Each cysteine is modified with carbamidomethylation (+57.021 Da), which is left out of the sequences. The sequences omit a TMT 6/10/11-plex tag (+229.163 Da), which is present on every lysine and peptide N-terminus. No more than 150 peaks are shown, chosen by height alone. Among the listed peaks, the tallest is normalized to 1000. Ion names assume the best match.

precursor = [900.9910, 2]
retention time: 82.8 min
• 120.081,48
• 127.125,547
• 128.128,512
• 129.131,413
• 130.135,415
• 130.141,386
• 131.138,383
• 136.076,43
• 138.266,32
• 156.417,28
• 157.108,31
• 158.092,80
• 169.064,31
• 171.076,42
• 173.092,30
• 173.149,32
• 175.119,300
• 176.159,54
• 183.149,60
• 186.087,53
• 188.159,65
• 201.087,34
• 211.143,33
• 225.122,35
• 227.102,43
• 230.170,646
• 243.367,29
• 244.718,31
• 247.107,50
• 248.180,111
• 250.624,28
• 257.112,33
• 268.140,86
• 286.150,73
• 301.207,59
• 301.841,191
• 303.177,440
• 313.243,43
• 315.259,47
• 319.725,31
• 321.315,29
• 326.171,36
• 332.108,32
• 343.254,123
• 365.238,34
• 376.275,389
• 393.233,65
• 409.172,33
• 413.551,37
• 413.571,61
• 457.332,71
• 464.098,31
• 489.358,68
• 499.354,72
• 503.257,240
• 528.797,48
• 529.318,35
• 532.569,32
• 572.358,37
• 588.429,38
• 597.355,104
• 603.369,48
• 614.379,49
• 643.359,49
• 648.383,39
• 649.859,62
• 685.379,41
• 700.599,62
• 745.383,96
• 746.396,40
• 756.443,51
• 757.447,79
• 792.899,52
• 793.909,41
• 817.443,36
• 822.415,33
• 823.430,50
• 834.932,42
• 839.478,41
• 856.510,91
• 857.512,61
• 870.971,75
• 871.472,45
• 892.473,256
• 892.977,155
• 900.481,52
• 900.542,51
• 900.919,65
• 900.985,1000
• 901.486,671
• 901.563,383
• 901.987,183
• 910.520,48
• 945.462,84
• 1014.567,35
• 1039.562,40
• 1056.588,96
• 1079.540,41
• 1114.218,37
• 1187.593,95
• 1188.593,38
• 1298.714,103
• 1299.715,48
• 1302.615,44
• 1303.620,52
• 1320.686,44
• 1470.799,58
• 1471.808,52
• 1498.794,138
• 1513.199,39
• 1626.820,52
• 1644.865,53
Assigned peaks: 175.119 y1 +R; 303.177 y2 +Q; 503.257 y4 +AE; 745.383 y6 +LE; 945.462 y8 +AE; 1187.593 y10 +LE; 1302.615 y11 +D; 343.254 b1 +I; 499.354 b2 +R; 614.379 b3 +D; 856.510 b5 +LE; 1056.588 b7 +AE; 528.797 b7++; 1298.714 b9 +LE; 649.859 b9++; 685.379 b10++ +A; 1498.794 b11 +E; 157.108 y1-H2O; 158.092 y1-NH3; 286.150 y2-NH3; 597.355 b3-NH3; 839.478 b5-NH3; 910.520 b6-NH3; 1039.562 b7-NH3; 315.259 a1; 1470.799 a11; 892.473 p-NH3++; 900.985 p++; 173.092 EA-CO internal; 201.087 EA internal; 230.170 cleaved tag; 127.125 reporter; 128.128 reporter; 129.131 reporter; 130.135 reporter; 130.141 reporter; 131.138 reporter; 857.512 b5 isotope; 892.977 p-NH3++ isotope; 901.486 p++ isotope; 901.987 p++ 2nd isotope; 1188.593 y10 isotope; 1299.715 b9 isotope; 1303.620 y11 isotope; 1471.808 a11 isotope
Match: IRDLEAELEAEQR [0.99]
Mods: only the fixed ones | Formula: C73[13C]4H130N21[15N]O27 | Calculated monoisotopic mass: 1799.9580 Da | Intensity explained: 69% | Observed mass: 1799.967 Da

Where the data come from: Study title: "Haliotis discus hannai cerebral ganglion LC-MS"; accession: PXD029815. Species sampled: Haliotis discus hannai. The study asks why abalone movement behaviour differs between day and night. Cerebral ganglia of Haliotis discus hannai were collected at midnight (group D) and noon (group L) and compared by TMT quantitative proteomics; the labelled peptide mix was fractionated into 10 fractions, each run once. Experimental condition: run type: fraction series; material: cerebral ganglion; time of day: 00:00 (group D) and 12:00 (group L) mixed in TMT set. The enzyme used for digestion was trypsin. Setup: LTQ FT, HCD.